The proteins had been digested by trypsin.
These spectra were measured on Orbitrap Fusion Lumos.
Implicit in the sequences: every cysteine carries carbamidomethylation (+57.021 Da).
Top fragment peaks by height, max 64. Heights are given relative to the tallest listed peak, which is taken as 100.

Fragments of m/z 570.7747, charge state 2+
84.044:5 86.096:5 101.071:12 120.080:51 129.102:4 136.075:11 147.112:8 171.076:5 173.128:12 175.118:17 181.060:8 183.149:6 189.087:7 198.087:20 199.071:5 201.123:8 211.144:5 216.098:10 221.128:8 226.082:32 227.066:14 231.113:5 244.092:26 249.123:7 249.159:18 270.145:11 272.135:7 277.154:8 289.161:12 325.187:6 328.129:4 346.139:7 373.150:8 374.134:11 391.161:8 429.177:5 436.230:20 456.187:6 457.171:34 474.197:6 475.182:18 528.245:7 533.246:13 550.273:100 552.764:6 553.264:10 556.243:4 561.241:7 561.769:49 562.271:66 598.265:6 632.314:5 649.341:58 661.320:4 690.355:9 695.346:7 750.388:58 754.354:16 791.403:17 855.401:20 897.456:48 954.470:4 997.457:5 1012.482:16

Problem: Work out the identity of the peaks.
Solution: {"y1 +R": 175.12, "y2 +N": 289.16, "y3 +F": 436.23, "y4 +N": 550.27, "y5 +V": 649.34, "y6 +T": 750.39, "y7 +F": 897.46, "y8 +D": 1012.48, "b2 +QD": 244.09, "b3 +F": 391.16, "y2-NH3": 272.14, "y4-NH3": 533.25, "y5-NH3": 632.31, "b2-H2O": 226.08, "b2-NH3": 227.07, "b3-H2O": 373.15, "b3-NH3": 374.13, "b4-H2O": 474.20, "b4-NH3": 475.18, "a1": 101.07, "a2": 216.10, "prec-H2O++": 561.77, "internal-TV-CO": 173.13, "internal-TV": 201.12, "internal-FT-CO": 221.13, "internal-FT-H2O": 231.11, "internal-FT": 249.12, "imm Q-NH3": 84.04, "imm F": 120.08, "prec-H2O++ isotope": 562.27}

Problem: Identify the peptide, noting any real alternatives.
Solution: QDFTVNFNR
How sure: very high
Close rivals: none

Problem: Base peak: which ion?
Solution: You are looking at y4 at m/z 550.273, which corresponds to the last 4 residues (NFNR), charge 1+.

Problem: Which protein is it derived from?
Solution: Bacterial surface antigen (D15) domain-containing protein (PI172_2307, A0AAD1BMG0), residues 295 to 303; number of other genes with the same peptide: 12.

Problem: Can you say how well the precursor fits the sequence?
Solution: The computed m/z is 570.7753; the error is therefore -1.0 ppm.